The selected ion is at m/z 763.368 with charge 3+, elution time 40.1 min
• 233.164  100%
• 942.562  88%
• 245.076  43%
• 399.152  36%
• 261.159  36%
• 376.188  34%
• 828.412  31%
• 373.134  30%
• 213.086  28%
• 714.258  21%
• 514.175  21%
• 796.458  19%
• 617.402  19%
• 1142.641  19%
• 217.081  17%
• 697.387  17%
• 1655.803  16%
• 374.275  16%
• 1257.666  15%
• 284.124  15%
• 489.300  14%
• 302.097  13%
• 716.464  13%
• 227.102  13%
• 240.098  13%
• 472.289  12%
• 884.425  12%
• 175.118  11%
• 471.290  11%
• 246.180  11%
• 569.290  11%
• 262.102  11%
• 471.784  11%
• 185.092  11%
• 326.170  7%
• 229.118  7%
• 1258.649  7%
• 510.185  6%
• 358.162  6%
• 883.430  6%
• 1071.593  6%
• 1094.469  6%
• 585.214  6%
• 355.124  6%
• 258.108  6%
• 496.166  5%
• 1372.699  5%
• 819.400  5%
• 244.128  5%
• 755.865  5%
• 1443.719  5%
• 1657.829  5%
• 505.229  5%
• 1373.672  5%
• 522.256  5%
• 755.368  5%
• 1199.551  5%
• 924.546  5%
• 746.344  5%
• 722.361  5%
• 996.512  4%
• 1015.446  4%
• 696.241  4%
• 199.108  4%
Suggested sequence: FLDEQPDADDAEPEVKDKVK
Chance of being right: 99%
Elemental formula: C99H154N24O38
Theoretical neutral mass: 2287.0856 Da
Share of listed intensity explained: 85%
Fragment assignments:
• 233.164  100% = a2+
• 942.562  88% = y8+
• 245.076  43% = DE internal
• 399.152  36% = PDAD internal
• 261.159  36% = b2+
• 376.188  34% = b3+
• 828.412  31% = y15++
• 373.134  30% = DEQ internal
• 213.086  28% = PD internal
• 714.258  21% = unknown
• 514.175  21% = PDADD internal
• 796.458  19% = unknown
• 617.402  19% = y5+
• 1142.641  19% = y10+
• 217.081  17% = DE-CO internal
• 697.387  17% = PEVKDK internal
• 1655.803  16% = y15+
• 374.275  16% = y3+
• 1257.666  15% = y11+
• 284.124  15% = PDA internal
• 489.300  14% = y4+
• 302.097  13% = DAD internal
• 716.464  13% = y6+
• 227.102  13% = EP internal
• 240.098  13% = EQ-H2O internal
• 472.289  12% = y8++ 13C
• 884.425  12% = unknown
• 175.118  11% = unknown
• 471.290  11% = y4-H2O+
• 246.180  11% = y2+
• 569.290  11% = PEVKD internal
• 262.102  11% = unknown
• 471.784  11% = y8++
• 185.092  11% = PD-CO internal
• 326.170  7% = PEV internal
• 229.118  7% = LD internal
• 1258.649  7% = unknown
• 510.185  6% = unknown
• 358.162  6% = LDE internal
• 883.430  6% = y16-H2O++
• 1071.593  6% = y9+
• 1094.469  6% = unknown
• 585.214  6% = PDADDA internal
• 355.124  6% = DEQ-H2O internal
• 258.108  6% = EQ internal
• 496.166  5% = unknown
• 1372.699  5% = y12+
• 819.400  5% = y15-H2O++
• 244.128  5% = KD internal
• 755.865  5% = unknown
• 1443.719  5% = y13+
• 1657.829  5% = unknown
• 505.229  5% = b4+
• 1373.672  5% = unknown
• 522.256  5% = unknown
• 755.368  5% = unknown
• 1199.551  5% = unknown
• 924.546  5% = y8-H2O+
• 746.344  5% = unknown
• 722.361  5% = y13++
• 996.512  4% = unknown
• 1015.446  4% = unknown
• 696.241  4% = unknown
• 199.108  4% = EP-CO internal

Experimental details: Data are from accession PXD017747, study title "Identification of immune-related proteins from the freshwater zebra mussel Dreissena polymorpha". Species of origin: Dreissena polymorpha. The proteins underwent trypsin digestion. The mass spectrometer was Q Exactive HF.